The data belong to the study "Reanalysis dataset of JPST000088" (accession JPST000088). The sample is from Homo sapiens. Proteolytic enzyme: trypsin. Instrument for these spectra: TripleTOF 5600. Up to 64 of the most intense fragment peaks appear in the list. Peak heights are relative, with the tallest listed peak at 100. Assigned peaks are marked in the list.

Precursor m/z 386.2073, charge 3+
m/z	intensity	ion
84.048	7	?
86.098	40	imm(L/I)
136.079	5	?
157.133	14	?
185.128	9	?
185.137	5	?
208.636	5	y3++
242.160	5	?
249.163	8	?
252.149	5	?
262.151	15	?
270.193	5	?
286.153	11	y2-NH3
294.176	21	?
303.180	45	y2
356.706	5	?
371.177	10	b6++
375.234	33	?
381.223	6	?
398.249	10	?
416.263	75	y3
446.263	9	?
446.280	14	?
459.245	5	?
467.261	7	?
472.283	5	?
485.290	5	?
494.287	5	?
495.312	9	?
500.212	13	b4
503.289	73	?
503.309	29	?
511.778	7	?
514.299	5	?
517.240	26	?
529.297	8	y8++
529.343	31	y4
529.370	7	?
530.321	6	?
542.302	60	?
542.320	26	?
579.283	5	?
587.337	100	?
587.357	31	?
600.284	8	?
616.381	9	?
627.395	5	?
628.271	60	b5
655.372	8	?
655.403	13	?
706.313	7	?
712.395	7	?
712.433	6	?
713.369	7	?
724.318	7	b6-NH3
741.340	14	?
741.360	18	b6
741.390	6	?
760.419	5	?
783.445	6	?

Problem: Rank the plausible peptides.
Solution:
- (ac)-GDREQLLQR [probable, 95%]